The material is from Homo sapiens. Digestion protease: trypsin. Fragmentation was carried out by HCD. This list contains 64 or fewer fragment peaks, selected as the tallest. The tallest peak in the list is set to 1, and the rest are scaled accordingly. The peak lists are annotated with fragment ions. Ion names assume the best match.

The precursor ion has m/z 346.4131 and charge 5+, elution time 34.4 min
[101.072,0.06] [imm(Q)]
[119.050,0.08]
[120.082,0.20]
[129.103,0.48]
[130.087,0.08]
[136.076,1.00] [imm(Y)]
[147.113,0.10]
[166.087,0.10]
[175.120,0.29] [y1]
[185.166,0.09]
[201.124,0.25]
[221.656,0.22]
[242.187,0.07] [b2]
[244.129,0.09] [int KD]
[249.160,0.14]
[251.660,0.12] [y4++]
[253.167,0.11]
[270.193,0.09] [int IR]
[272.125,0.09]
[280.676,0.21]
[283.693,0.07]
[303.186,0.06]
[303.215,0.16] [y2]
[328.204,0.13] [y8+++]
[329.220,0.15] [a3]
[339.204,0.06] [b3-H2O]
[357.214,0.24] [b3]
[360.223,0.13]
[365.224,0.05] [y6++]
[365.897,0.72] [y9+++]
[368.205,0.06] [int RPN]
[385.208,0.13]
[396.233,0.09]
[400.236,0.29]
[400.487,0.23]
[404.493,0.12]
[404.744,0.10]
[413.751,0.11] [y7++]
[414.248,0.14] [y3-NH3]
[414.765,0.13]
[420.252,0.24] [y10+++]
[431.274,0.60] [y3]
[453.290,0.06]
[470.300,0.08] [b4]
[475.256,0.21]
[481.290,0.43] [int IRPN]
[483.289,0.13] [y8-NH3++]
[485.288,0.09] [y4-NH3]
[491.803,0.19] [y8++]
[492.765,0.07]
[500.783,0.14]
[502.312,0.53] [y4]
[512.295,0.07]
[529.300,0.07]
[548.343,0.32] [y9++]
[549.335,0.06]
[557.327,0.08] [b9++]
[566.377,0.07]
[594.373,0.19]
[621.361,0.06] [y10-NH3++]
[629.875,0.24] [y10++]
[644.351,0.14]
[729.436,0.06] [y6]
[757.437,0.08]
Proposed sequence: LKDLYIRPNIAQKR
How sure: 0.99
Chemical formula: C78H134N24O20
Calculated monoisotopic mass: 1727.0206 Da
Error: +4.9 ppm
Backbone bonds with an ion: 12 of 13
From protein: FACT complex subunit SPT16 (SUPT16H, Q9Y5B9)
Species: Homo sapiens